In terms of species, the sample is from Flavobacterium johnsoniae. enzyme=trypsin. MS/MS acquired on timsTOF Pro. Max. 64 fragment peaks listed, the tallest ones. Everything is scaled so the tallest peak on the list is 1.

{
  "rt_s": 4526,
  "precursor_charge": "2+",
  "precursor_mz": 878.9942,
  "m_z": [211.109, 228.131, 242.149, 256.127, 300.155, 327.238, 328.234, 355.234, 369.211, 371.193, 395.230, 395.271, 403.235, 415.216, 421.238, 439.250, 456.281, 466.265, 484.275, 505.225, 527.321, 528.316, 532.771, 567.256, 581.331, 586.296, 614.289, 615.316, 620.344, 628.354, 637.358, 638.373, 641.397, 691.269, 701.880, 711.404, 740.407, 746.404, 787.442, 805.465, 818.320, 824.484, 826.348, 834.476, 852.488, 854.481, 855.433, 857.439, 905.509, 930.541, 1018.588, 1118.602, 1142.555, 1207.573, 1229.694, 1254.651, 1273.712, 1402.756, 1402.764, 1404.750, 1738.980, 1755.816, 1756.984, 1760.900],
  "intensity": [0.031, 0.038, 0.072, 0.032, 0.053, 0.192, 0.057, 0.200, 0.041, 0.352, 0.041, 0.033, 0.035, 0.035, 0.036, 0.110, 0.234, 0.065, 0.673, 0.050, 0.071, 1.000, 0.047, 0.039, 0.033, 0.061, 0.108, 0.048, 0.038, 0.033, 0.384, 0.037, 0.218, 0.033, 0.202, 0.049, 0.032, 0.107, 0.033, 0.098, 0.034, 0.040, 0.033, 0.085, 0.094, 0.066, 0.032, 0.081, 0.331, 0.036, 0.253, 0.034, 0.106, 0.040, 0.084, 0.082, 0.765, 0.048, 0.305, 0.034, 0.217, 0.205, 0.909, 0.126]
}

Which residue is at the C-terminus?
Lysine (K)

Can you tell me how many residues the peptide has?
Number of residues: 17.

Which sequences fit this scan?
ALGLEPGTITYIPNLGK
Confidence in the match: 99%
Alternatives: nothing close

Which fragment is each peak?
528.316 is y5 | 1756.984 is prec | 1273.712 is y12 | 484.275 is b5 | 637.358 is y12^2 | 905.509 is y8 | 1018.588 is y9 | 456.281 is a5 | 641.397 is y6 | 701.880 is y13^2 | 355.234 is b4 | 327.238 is a4 | 852.488 is b9 | 834.476 is b9-18 | 242.149 is b3 | 466.265 is b5-18 | 300.155 is GLE internal | 1402.756 is y13 | 369.211 is PGTI internal | 824.484 is a9 | 620.344 is b7-18 | 581.331 is b6 | 628.354 is y12-18^2 | 787.442 is y7-17 | 256.127 is PGT internal

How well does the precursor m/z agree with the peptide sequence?
The calculated m/z equals 878.9958; accordingly, the error equals -1.8 ppm.